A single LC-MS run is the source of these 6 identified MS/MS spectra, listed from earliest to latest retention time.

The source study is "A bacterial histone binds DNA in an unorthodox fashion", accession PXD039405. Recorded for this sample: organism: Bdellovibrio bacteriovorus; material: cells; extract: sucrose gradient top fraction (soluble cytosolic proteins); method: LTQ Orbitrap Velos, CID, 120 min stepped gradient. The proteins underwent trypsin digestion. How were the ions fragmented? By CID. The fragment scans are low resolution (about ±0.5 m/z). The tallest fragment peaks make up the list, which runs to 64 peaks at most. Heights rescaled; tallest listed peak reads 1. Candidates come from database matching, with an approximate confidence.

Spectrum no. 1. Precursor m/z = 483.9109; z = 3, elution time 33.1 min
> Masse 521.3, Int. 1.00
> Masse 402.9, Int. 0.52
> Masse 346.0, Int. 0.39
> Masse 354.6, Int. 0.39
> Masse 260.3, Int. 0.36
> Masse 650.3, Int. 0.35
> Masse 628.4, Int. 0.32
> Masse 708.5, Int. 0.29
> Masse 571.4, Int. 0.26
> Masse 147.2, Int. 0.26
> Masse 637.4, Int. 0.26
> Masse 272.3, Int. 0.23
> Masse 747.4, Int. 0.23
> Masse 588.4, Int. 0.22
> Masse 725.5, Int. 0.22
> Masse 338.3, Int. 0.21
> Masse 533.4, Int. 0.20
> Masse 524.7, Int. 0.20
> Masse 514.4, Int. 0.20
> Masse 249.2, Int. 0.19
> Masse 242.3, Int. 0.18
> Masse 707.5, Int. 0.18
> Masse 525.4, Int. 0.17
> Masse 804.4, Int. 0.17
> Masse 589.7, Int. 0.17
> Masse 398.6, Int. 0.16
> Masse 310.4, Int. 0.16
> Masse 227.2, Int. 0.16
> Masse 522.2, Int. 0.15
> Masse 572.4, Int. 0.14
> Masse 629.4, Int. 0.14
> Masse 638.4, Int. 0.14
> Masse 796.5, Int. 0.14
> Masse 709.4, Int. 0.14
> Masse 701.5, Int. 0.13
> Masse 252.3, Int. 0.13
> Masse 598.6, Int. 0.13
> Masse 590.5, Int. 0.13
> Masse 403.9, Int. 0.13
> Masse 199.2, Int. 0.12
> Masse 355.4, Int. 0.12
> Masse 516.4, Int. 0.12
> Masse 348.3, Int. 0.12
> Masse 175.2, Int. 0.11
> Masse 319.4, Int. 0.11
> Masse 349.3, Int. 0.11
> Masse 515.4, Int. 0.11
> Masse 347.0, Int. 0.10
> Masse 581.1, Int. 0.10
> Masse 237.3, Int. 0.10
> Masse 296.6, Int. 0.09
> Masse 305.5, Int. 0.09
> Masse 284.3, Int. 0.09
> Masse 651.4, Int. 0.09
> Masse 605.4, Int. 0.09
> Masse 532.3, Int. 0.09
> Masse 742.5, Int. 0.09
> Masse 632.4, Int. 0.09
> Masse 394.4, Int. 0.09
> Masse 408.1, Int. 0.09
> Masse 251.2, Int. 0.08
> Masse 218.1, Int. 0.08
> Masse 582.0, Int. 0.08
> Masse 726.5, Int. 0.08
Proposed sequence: VHQNSAANGGELPR 0.99
Molecular formula: C59H96N22O21 | Intensity explained: 34% | Measured neutral mass: 1448.711 Da
Annotation:
> Masse 521.3, Int. 1.00 "?"
> Masse 402.9, Int. 0.52 "b(8)-H2O++"
> Masse 346.0, Int. 0.39 "b(7)-H2O++"
> Masse 354.6, Int. 0.39 "b(7)++"
> Masse 260.3, Int. 0.36 "?"
> Masse 650.3, Int. 0.35 "?"
> Masse 628.4, Int. 0.32 "y(6)+"
> Masse 708.5, Int. 0.29 "b(7)+"
> Masse 571.4, Int. 0.26 "y(5)+"
> Masse 147.2, Int. 0.26 "?"
> Masse 637.4, Int. 0.26 "b(6)+"
> Masse 272.3, Int. 0.23 "y(2)+"
> Masse 747.4, Int. 0.23 "?"
> Masse 588.4, Int. 0.22 "?"
> Masse 725.5, Int. 0.22 "?"
> Masse 338.3, Int. 0.21 "?"
> Masse 533.4, Int. 0.20 "b(11)++"
> Masse 524.7, Int. 0.20 "?"
> Masse 514.4, Int. 0.20 "y(4)+"
> Masse 249.2, Int. 0.19 "?"
> Masse 242.3, Int. 0.18 "?"
> Masse 707.5, Int. 0.18 "?"
> Masse 525.4, Int. 0.17 "?"
> Masse 804.4, Int. 0.17 "b(8)-H2O+"
> Masse 589.7, Int. 0.17 "?"
> Masse 398.6, Int. 0.16 "?"
> Masse 310.4, Int. 0.16 "?"
> Masse 227.2, Int. 0.16 "?"
> Masse 522.2, Int. 0.15 "?"
> Masse 572.4, Int. 0.14 "?"
> Masse 629.4, Int. 0.14 "y(6)+ M+1"
> Masse 638.4, Int. 0.14 "?"
> Masse 796.5, Int. 0.14 "?"
> Masse 709.4, Int. 0.14 "b(7)+ M+1"
> Masse 701.5, Int. 0.13 "?"
> Masse 252.3, Int. 0.13 "?"
> Masse 598.6, Int. 0.13 "?"
> Masse 590.5, Int. 0.13 "?"
> Masse 403.9, Int. 0.13 "?"
> Masse 199.2, Int. 0.12 "?"
> Masse 355.4, Int. 0.12 "?"
> Masse 516.4, Int. 0.12 "?"
> Masse 348.3, Int. 0.12 "?"
> Masse 175.2, Int. 0.11 "y(1)+"
> Masse 319.4, Int. 0.11 "b(6)++"
> Masse 349.3, Int. 0.11 "?"
> Masse 515.4, Int. 0.11 "?"
> Masse 347.0, Int. 0.10 "?"
> Masse 581.1, Int. 0.10 "?"
> Masse 237.3, Int. 0.10 "b(2)+"
> Masse 296.6, Int. 0.09 "?"
> Masse 305.5, Int. 0.09 "?"
> Masse 284.3, Int. 0.09 "?"
> Masse 651.4, Int. 0.09 "?"
> Masse 605.4, Int. 0.09 "?"
> Masse 532.3, Int. 0.09 "?"
> Masse 742.5, Int. 0.09 "y(7)+"
> Masse 632.4, Int. 0.09 "?"
> Masse 394.4, Int. 0.09 "?"
> Masse 408.1, Int. 0.09 "?"
> Masse 251.2, Int. 0.08 "?"
> Masse 218.1, Int. 0.08 "?"
> Masse 582.0, Int. 0.08 "?"
> Masse 726.5, Int. 0.08 "?"

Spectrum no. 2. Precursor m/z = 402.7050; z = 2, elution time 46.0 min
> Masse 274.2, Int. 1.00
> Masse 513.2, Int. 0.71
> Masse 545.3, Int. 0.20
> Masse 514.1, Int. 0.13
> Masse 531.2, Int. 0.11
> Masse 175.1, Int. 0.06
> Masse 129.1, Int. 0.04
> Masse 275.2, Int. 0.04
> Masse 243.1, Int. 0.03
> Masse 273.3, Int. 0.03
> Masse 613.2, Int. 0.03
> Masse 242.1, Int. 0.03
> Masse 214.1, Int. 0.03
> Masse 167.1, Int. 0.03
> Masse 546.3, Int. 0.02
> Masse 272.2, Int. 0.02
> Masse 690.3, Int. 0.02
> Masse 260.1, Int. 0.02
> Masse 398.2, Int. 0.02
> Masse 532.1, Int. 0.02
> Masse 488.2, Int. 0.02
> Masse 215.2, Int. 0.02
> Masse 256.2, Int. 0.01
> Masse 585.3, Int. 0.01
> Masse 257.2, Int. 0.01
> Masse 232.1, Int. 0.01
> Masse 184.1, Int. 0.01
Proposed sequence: QMGVDVR 0.99
Molecular formula: C32H57N11O11S | Intensity explained: 86% | Measured neutral mass: 803.395 Da
Annotation:
> Masse 274.2, Int. 1.00 "y(2)+"
> Masse 513.2, Int. 0.71 "b(5)-H2O+"
> Masse 545.3, Int. 0.20 "y(5)+"
> Masse 514.1, Int. 0.13 "?"
> Masse 531.2, Int. 0.11 "b(5)+"
> Masse 175.1, Int. 0.06 "y(1)+"
> Masse 129.1, Int. 0.04 "?"
> Masse 275.2, Int. 0.04 "?"
> Masse 243.1, Int. 0.03 "b(2)-NH3+"
> Masse 273.3, Int. 0.03 "y(5)++"
> Masse 613.2, Int. 0.03 "b(6)-NH3+"
> Masse 242.1, Int. 0.03 "b(2)-H2O+"
> Masse 214.1, Int. 0.03 "?"
> Masse 167.1, Int. 0.03 "?"
> Masse 546.3, Int. 0.02 "y(5)+ M+1"
> Masse 272.2, Int. 0.02 "?"
> Masse 690.3, Int. 0.02 "?"
> Masse 260.1, Int. 0.02 "b(2)+"
> Masse 398.2, Int. 0.02 "b(4)-H2O+"
> Masse 532.1, Int. 0.02 "b(5)+ M+1"
> Masse 488.2, Int. 0.02 "?"
> Masse 215.2, Int. 0.02 "?"
> Masse 256.2, Int. 0.01 "?"
> Masse 585.3, Int. 0.01 "?"
> Masse 257.2, Int. 0.01 "?"
> Masse 232.1, Int. 0.01 "a(2)+"
> Masse 184.1, Int. 0.01 "?"

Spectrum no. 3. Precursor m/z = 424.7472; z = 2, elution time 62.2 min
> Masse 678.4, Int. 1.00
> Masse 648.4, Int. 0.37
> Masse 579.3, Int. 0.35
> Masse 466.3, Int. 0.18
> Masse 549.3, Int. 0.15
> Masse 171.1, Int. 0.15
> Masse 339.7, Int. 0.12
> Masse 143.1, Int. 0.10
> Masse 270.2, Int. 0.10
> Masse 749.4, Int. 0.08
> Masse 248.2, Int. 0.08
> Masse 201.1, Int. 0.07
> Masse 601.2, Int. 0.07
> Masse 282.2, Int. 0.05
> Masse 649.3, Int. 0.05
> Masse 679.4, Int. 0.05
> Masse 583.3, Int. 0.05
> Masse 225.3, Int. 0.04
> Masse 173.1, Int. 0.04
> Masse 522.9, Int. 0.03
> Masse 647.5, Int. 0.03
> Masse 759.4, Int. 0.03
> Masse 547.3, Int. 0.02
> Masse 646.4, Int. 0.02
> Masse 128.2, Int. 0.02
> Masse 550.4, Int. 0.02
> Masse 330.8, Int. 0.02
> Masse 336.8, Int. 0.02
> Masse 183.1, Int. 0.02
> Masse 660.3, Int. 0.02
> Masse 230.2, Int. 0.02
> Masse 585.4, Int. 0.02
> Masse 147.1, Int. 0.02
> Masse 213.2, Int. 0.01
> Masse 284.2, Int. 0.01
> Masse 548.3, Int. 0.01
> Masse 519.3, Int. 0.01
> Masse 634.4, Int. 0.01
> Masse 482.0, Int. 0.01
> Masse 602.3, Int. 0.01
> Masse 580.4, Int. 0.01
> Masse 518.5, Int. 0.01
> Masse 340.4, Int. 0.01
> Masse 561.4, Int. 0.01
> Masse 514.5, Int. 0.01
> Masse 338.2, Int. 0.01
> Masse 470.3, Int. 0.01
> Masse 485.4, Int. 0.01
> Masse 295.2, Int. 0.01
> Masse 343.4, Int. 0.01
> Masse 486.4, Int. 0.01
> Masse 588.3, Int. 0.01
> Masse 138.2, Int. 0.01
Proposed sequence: AVVLSMTK 0.99
Molecular formula: C37H69N9O11S | Intensity explained: 61% | Measured neutral mass: 847.480 Da
Annotation:
> Masse 678.4, Int. 1.00 "y(6)+"
> Masse 648.4, Int. 0.37 "?"
> Masse 579.3, Int. 0.35 "y(5)+"
> Masse 466.3, Int. 0.18 "y(4)+"
> Masse 549.3, Int. 0.15 "?"
> Masse 171.1, Int. 0.15 "b(2)+"
> Masse 339.7, Int. 0.12 "y(6)++"
> Masse 143.1, Int. 0.10 "a(2)+"
> Masse 270.2, Int. 0.10 "b(3)+"
> Masse 749.4, Int. 0.08 "?"
> Masse 248.2, Int. 0.08 "y(2)+"
> Masse 201.1, Int. 0.07 "?"
> Masse 601.2, Int. 0.07 "?"
> Masse 282.2, Int. 0.05 "?"
> Masse 649.3, Int. 0.05 "?"
> Masse 679.4, Int. 0.05 "y(6)+ M+1"
> Masse 583.3, Int. 0.05 "b(6)-H2O+"
> Masse 225.3, Int. 0.04 "?"
> Masse 173.1, Int. 0.04 "?"
> Masse 522.9, Int. 0.03 "?"
> Masse 647.5, Int. 0.03 "?"
> Masse 759.4, Int. 0.03 "y(7)-H2O+"
> Masse 547.3, Int. 0.02 "?"
> Masse 646.4, Int. 0.02 "?"
> Masse 128.2, Int. 0.02 "?"
> Masse 550.4, Int. 0.02 "?"
> Masse 330.8, Int. 0.02 "?"
> Masse 336.8, Int. 0.02 "?"
> Masse 183.1, Int. 0.02 "?"
> Masse 660.3, Int. 0.02 "?"
> Masse 230.2, Int. 0.02 "?"
> Masse 585.4, Int. 0.02 "?"
> Masse 147.1, Int. 0.02 "?"
> Masse 213.2, Int. 0.01 "?"
> Masse 284.2, Int. 0.01 "?"
> Masse 548.3, Int. 0.01 "?"
> Masse 519.3, Int. 0.01 "?"
> Masse 634.4, Int. 0.01 "?"
> Masse 482.0, Int. 0.01 "?"
> Masse 602.3, Int. 0.01 "?"
> Masse 580.4, Int. 0.01 "y(5)+ M+1"
> Masse 518.5, Int. 0.01 "?"
> Masse 340.4, Int. 0.01 "?"
> Masse 561.4, Int. 0.01 "?"
> Masse 514.5, Int. 0.01 "?"
> Masse 338.2, Int. 0.01 "?"
> Masse 470.3, Int. 0.01 "?"
> Masse 485.4, Int. 0.01 "?"
> Masse 295.2, Int. 0.01 "?"
> Masse 343.4, Int. 0.01 "?"
> Masse 486.4, Int. 0.01 "?"
> Masse 588.3, Int. 0.01 "?"
> Masse 138.2, Int. 0.01 "?"

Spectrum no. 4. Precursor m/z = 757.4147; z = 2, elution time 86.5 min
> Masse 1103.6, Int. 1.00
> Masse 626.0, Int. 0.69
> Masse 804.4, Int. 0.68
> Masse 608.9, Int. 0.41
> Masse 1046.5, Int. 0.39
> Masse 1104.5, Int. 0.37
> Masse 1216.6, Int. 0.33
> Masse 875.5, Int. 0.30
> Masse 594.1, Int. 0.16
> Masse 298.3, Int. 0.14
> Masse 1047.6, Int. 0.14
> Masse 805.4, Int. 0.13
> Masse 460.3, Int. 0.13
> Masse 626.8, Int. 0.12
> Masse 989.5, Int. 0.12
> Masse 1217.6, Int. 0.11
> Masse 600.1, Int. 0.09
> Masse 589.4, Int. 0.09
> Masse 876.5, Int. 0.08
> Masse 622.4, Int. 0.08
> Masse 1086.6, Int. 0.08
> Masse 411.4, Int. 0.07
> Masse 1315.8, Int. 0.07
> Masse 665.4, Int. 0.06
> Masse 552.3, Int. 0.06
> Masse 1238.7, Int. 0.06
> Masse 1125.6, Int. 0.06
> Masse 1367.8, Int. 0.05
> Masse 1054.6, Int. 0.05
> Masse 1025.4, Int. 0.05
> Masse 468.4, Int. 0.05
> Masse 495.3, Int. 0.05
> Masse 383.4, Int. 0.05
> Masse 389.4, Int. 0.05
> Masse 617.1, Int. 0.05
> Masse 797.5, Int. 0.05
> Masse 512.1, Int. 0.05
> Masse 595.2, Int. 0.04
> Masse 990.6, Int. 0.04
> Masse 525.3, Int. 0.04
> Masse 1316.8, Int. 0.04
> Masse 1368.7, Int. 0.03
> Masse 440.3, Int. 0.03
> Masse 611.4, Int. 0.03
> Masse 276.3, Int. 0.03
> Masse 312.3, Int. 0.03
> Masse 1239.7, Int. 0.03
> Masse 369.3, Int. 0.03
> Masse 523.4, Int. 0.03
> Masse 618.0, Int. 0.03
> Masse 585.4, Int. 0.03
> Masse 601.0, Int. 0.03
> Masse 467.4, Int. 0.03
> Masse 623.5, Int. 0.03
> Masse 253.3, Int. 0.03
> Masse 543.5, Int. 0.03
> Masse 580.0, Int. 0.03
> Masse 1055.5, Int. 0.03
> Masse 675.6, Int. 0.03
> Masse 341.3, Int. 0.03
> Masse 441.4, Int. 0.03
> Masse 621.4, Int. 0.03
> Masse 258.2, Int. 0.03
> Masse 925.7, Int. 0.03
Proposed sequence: VVVLGGNAGSAEALEK 0.99
Molecular formula: C65H112N18O23 | Intensity explained: 78% | Measured neutral mass: 1512.815 Da
Annotation:
> Masse 1103.6, Int. 1.00 "y(12)+"
> Masse 626.0, Int. 0.69 "?"
> Masse 804.4, Int. 0.68 "y(8)+"
> Masse 608.9, Int. 0.41 "y(13)++"
> Masse 1046.5, Int. 0.39 "y(11)+"
> Masse 1104.5, Int. 0.37 "y(12)+ M+1"
> Masse 1216.6, Int. 0.33 "y(13)+"
> Masse 875.5, Int. 0.30 "y(9)+"
> Masse 594.1, Int. 0.16 "?"
> Masse 298.3, Int. 0.14 "b(3)+"
> Masse 1047.6, Int. 0.14 "y(11)+ M+1"
> Masse 805.4, Int. 0.13 "y(8)+ M+1"
> Masse 460.3, Int. 0.13 "y(4)+"
> Masse 626.8, Int. 0.12 "?"
> Masse 989.5, Int. 0.12 "y(10)+"
> Masse 1217.6, Int. 0.11 "y(13)+ M+1"
> Masse 600.1, Int. 0.09 "y(13)-H2O++"
> Masse 589.4, Int. 0.09 "y(5)+"
> Masse 876.5, Int. 0.08 "y(9)+ M+1"
> Masse 622.4, Int. 0.08 "b(7)-NH3+"
> Masse 1086.6, Int. 0.08 "y(12)-NH3+"
> Masse 411.4, Int. 0.07 "b(4)+"
> Masse 1315.8, Int. 0.07 "y(14)+"
> Masse 665.4, Int. 0.06 "?"
> Masse 552.3, Int. 0.06 "y(12)++"
> Masse 1238.7, Int. 0.06 "b(14)+"
> Masse 1125.6, Int. 0.06 "b(13)+"
> Masse 1367.8, Int. 0.05 "b(15)+"
> Masse 1054.6, Int. 0.05 "b(12)+"
> Masse 1025.4, Int. 0.05 "?"
> Masse 468.4, Int. 0.05 "b(5)+"
> Masse 495.3, Int. 0.05 "y(10)++"
> Masse 383.4, Int. 0.05 "a(4)+"
> Masse 389.4, Int. 0.05 "y(3)+"
> Masse 617.1, Int. 0.05 "?"
> Masse 797.5, Int. 0.05 "?"
> Masse 512.1, Int. 0.05 "?"
> Masse 595.2, Int. 0.04 "?"
> Masse 990.6, Int. 0.04 "y(10)+ M+1"
> Masse 525.3, Int. 0.04 "b(6)+"
> Masse 1316.8, Int. 0.04 "y(14)+ M+1"
> Masse 1368.7, Int. 0.03 "b(15)+ M+1"
> Masse 440.3, Int. 0.03 "a(5)+"
> Masse 611.4, Int. 0.03 "a(7)+"
> Masse 276.3, Int. 0.03 "y(2)+"
> Masse 312.3, Int. 0.03 "?"
> Masse 1239.7, Int. 0.03 "b(14)+ M+1"
> Masse 369.3, Int. 0.03 "?"
> Masse 523.4, Int. 0.03 "?"
> Masse 618.0, Int. 0.03 "?"
> Masse 585.4, Int. 0.03 "?"
> Masse 601.0, Int. 0.03 "?"
> Masse 467.4, Int. 0.03 "?"
> Masse 623.5, Int. 0.03 "b(7)-NH3+ M+1"
> Masse 253.3, Int. 0.03 "?"
> Masse 543.5, Int. 0.03 "?"
> Masse 580.0, Int. 0.03 "?"
> Masse 1055.5, Int. 0.03 "b(12)+ M+1"
> Masse 675.6, Int. 0.03 "?"
> Masse 341.3, Int. 0.03 "?"
> Masse 441.4, Int. 0.03 "?"
> Masse 621.4, Int. 0.03 "b(7)-H2O+"
> Masse 258.2, Int. 0.03 "y(2)-H2O+"
> Masse 925.7, Int. 0.03 "b(11)+"

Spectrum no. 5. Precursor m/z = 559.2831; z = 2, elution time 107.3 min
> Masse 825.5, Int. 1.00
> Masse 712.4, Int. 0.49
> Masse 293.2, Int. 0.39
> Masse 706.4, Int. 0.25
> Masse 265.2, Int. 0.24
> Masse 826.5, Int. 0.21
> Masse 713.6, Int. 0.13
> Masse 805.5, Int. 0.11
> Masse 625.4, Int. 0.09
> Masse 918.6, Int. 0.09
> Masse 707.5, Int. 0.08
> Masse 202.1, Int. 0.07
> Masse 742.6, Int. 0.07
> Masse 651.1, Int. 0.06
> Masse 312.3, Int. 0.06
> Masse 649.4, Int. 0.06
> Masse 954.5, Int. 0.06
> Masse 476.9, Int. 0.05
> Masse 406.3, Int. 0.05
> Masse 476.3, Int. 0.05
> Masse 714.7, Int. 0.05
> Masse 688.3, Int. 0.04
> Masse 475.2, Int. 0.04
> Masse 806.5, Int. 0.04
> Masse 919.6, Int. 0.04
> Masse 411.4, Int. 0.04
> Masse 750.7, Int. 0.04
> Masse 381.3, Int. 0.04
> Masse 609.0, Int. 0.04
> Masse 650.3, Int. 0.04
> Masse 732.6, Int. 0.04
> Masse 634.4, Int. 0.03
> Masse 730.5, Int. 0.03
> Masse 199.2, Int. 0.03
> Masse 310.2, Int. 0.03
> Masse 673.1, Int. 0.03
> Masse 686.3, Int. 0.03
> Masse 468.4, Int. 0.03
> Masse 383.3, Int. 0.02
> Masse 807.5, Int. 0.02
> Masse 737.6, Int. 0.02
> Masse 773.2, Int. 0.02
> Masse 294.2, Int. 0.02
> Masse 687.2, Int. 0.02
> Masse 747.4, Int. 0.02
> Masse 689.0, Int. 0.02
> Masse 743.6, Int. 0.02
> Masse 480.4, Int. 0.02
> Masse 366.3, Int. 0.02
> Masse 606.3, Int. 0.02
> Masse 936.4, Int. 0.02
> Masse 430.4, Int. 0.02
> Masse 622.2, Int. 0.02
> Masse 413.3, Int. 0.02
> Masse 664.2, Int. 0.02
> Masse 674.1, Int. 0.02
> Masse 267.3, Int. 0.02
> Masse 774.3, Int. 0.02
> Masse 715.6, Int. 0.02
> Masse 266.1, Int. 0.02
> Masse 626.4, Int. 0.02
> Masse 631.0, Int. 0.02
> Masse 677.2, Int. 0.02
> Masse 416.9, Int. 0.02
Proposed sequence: YEISLMAYK 0.99
Molecular formula: C52H80N10O15S | Intensity explained: 59% | Measured neutral mass: 1116.552 Da
Annotation:
> Masse 825.5, Int. 1.00 "y(7)+"
> Masse 712.4, Int. 0.49 "y(6)+"
> Masse 293.2, Int. 0.39 "b(2)+"
> Masse 706.4, Int. 0.25 "?"
> Masse 265.2, Int. 0.24 "a(2)+"
> Masse 826.5, Int. 0.21 "y(7)+ M+1"
> Masse 713.6, Int. 0.13 "y(6)+ M+1"
> Masse 805.5, Int. 0.11 "?"
> Masse 625.4, Int. 0.09 "y(5)+"
> Masse 918.6, Int. 0.09 "?"
> Masse 707.5, Int. 0.08 "?"
> Masse 202.1, Int. 0.07 "?"
> Masse 742.6, Int. 0.07 "?"
> Masse 651.1, Int. 0.06 "?"
> Masse 312.3, Int. 0.06 "?"
> Masse 649.4, Int. 0.06 "?"
> Masse 954.5, Int. 0.06 "y(8)+"
> Masse 476.9, Int. 0.05 "?"
> Masse 406.3, Int. 0.05 "b(3)+"
> Masse 476.3, Int. 0.05 "?"
> Masse 714.7, Int. 0.05 "?"
> Masse 688.3, Int. 0.04 "?"
> Masse 475.2, Int. 0.04 "b(4)-H2O+"
> Masse 806.5, Int. 0.04 "?"
> Masse 919.6, Int. 0.04 "?"
> Masse 411.4, Int. 0.04 "?"
> Masse 750.7, Int. 0.04 "?"
> Masse 381.3, Int. 0.04 "y(3)+"
> Masse 609.0, Int. 0.04 "?"
> Masse 650.3, Int. 0.04 "?"
> Masse 732.6, Int. 0.04 "?"
> Masse 634.4, Int. 0.03 "?"
> Masse 730.5, Int. 0.03 "?"
> Masse 199.2, Int. 0.03 "?"
> Masse 310.2, Int. 0.03 "y(2)+"
> Masse 673.1, Int. 0.03 "?"
> Masse 686.3, Int. 0.03 "?"
> Masse 468.4, Int. 0.03 "?"
> Masse 383.3, Int. 0.02 "?"
> Masse 807.5, Int. 0.02 "?"
> Masse 737.6, Int. 0.02 "?"
> Masse 773.2, Int. 0.02 "?"
> Masse 294.2, Int. 0.02 "?"
> Masse 687.2, Int. 0.02 "?"
> Masse 747.4, Int. 0.02 "?"
> Masse 689.0, Int. 0.02 "?"
> Masse 743.6, Int. 0.02 "?"
> Masse 480.4, Int. 0.02 "?"
> Masse 366.3, Int. 0.02 "?"
> Masse 606.3, Int. 0.02 "b(5)+"
> Masse 936.4, Int. 0.02 "y(8)-H2O+"
> Masse 430.4, Int. 0.02 "?"
> Masse 622.2, Int. 0.02 "?"
> Masse 413.3, Int. 0.02 "?"
> Masse 664.2, Int. 0.02 "?"
> Masse 674.1, Int. 0.02 "?"
> Masse 267.3, Int. 0.02 "?"
> Masse 774.3, Int. 0.02 "?"
> Masse 715.6, Int. 0.02 "?"
> Masse 266.1, Int. 0.02 "?"
> Masse 626.4, Int. 0.02 "y(5)+ M+1"
> Masse 631.0, Int. 0.02 "?"
> Masse 677.2, Int. 0.02 "?"
> Masse 416.9, Int. 0.02 "?"

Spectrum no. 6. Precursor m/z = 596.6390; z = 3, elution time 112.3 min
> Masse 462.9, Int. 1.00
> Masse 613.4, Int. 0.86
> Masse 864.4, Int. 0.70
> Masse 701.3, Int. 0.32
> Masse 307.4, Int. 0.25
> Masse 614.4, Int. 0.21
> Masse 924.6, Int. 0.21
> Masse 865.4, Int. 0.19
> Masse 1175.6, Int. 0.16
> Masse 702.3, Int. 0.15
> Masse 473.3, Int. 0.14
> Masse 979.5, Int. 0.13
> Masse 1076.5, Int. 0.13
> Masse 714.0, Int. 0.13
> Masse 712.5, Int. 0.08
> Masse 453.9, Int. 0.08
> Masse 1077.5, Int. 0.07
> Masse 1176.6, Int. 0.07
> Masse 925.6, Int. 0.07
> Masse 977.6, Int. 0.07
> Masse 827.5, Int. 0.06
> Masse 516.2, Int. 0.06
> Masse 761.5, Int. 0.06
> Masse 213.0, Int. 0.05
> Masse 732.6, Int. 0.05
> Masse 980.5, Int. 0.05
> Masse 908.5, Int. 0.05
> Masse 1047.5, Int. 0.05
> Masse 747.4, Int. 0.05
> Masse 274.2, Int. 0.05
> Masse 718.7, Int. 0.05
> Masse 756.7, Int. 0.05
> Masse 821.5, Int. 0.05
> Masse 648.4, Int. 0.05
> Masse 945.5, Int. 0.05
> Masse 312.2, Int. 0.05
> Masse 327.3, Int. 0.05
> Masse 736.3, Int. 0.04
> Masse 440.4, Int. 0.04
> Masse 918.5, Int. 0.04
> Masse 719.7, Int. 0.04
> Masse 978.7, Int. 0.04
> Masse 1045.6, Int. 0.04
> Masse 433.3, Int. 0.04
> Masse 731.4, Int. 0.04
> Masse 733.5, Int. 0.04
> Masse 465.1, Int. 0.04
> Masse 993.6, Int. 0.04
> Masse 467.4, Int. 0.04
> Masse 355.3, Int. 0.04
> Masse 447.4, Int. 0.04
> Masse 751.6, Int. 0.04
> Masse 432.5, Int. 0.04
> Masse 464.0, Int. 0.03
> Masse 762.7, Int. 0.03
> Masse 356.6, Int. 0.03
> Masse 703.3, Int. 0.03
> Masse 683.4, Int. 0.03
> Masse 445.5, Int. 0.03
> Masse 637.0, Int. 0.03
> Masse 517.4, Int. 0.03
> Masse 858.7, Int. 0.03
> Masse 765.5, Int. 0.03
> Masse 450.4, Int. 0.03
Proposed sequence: KFFDYYPDVPANAIK 0.99
Molecular formula: C87H122N18O23 | Intensity explained: 67% | Measured neutral mass: 1786.895 Da
Annotation:
> Masse 462.9, Int. 1.00 "y(9)++"
> Masse 613.4, Int. 0.86 "y(6)+"
> Masse 864.4, Int. 0.70 "b(6)+"
> Masse 701.3, Int. 0.32 "b(5)+"
> Masse 307.4, Int. 0.25 "y(6)++"
> Masse 614.4, Int. 0.21 "y(6)+ M+1"
> Masse 924.6, Int. 0.21 "y(9)+"
> Masse 865.4, Int. 0.19 "b(6)+ M+1"
> Masse 1175.6, Int. 0.16 "b(9)+"
> Masse 702.3, Int. 0.15 "b(5)+ M+1"
> Masse 473.3, Int. 0.14 "?"
> Masse 979.5, Int. 0.13 "?"
> Masse 1076.5, Int. 0.13 "b(8)+"
> Masse 714.0, Int. 0.13 "?"
> Masse 712.5, Int. 0.08 "y(7)+"
> Masse 453.9, Int. 0.08 "y(9)-H2O++"
> Masse 1077.5, Int. 0.07 "b(8)+ M+1"
> Masse 1176.6, Int. 0.07 "b(9)+ M+1"
> Masse 925.6, Int. 0.07 "y(9)+ M+1"
> Masse 977.6, Int. 0.07 "?"
> Masse 827.5, Int. 0.06 "y(8)+"
> Masse 516.2, Int. 0.06 "?"
> Masse 761.5, Int. 0.06 "?"
> Masse 213.0, Int. 0.05 "?"
> Masse 732.6, Int. 0.05 "?"
> Masse 980.5, Int. 0.05 "?"
> Masse 908.5, Int. 0.05 "?"
> Masse 1047.5, Int. 0.05 "?"
> Masse 747.4, Int. 0.05 "?"
> Masse 274.2, Int. 0.05 "?"
> Masse 718.7, Int. 0.05 "?"
> Masse 756.7, Int. 0.05 "?"
> Masse 821.5, Int. 0.05 "?"
> Masse 648.4, Int. 0.05 "?"
> Masse 945.5, Int. 0.05 "?"
> Masse 312.2, Int. 0.05 "?"
> Masse 327.3, Int. 0.05 "?"
> Masse 736.3, Int. 0.04 "?"
> Masse 440.4, Int. 0.04 "?"
> Masse 918.5, Int. 0.04 "?"
> Masse 719.7, Int. 0.04 "?"
> Masse 978.7, Int. 0.04 "?"
> Masse 1045.6, Int. 0.04 "?"
> Masse 433.3, Int. 0.04 "?"
> Masse 731.4, Int. 0.04 "?"
> Masse 733.5, Int. 0.04 "?"
> Masse 465.1, Int. 0.04 "?"
> Masse 993.6, Int. 0.04 "?"
> Masse 467.4, Int. 0.04 "?"
> Masse 355.3, Int. 0.04 "?"
> Masse 447.4, Int. 0.04 "?"
> Masse 751.6, Int. 0.04 "?"
> Masse 432.5, Int. 0.04 "?"
> Masse 464.0, Int. 0.03 "?"
> Masse 762.7, Int. 0.03 "?"
> Masse 356.6, Int. 0.03 "?"
> Masse 703.3, Int. 0.03 "?"
> Masse 683.4, Int. 0.03 "?"
> Masse 445.5, Int. 0.03 "?"
> Masse 637.0, Int. 0.03 "?"
> Masse 517.4, Int. 0.03 "?"
> Masse 858.7, Int. 0.03 "?"
> Masse 765.5, Int. 0.03 "?"
> Masse 450.4, Int. 0.03 "?"